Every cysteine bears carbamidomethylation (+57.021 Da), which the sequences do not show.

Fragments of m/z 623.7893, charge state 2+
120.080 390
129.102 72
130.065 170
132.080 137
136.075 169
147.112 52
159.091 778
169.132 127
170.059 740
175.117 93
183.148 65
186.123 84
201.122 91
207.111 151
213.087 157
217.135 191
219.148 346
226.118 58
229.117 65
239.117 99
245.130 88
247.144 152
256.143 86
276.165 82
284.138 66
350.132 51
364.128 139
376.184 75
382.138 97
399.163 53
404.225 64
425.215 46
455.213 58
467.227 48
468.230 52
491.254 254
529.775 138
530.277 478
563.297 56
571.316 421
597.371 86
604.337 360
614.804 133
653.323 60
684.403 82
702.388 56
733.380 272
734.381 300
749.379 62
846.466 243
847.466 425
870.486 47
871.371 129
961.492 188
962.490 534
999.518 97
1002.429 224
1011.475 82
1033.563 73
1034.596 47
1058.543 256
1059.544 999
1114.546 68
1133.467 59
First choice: IMMSMTEFTR (high)
Mods: none
Chemical formula: C52H87N13O16S3
Monoisotopic mass: 1245.5556 Da
Error: +6.8 ppm
Neutral mass: 1245.564 Da
Peak identities:
120.080 390 immonium F
129.102 72 ?
130.065 170 ?
132.080 137 ?
136.075 169 ?
147.112 52 ?
159.091 778 ?
169.132 127 ?
170.059 740 ?
175.117 93 y1
183.148 65 ?
186.123 84 ?
201.122 91 ?
207.111 151 ?
213.087 157 ?
217.135 191 a2
219.148 346 ?
226.118 58 ?
229.117 65 ?
239.117 99 ?
245.130 88 b2
247.144 152 ?
256.143 86 ?
276.165 82 y2
284.138 66 ?
350.132 51 ?
364.128 139 ?
376.184 75 ?
382.138 97 ?
399.163 53 ?
404.225 64 ?
425.215 46 ?
455.213 58 ?
467.227 48 ?
468.230 52 ?
491.254 254 ?
529.775 138 ?
530.277 478 ?
563.297 56 ?
571.316 421 ?
597.371 86 ?
604.337 360 ?
614.804 133 ?
653.323 60 y5
684.403 82 ?
702.388 56 ?
733.380 272 ?
734.381 300 ?
749.379 62 ?
846.466 243 ?
847.466 425 ?
870.486 47 ?
871.371 129 ?
961.492 188 ?
962.490 534 ?
999.518 97 ?
1002.429 224 y8
1011.475 82 ?
1033.563 73 ?
1034.596 47 ?
1058.543 256 ?
1059.544 999 ?
1114.546 68 ?
1133.467 59 y9

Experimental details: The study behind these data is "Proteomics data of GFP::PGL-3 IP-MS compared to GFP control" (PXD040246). This sample is of Caenorhabditis elegans origin. Immunoprecipitation-mass spectrometry was used to identify protein components of PGL granules in heat-stressed Caenorhabditis elegans embryos. GFP::PGL-3 was pulled down with GFP-Trap beads from extracts of embryos grown at 26 °C and compared with a GFP-only control pull-down. Sample details: material: embryos; treatment: heat stress (26 °C); extract: GFP-Trap immunoprecipitation. Digestion protease: trypsin. Spectra were recorded on Orbitrap Exploris 480 using HCD fragmentation.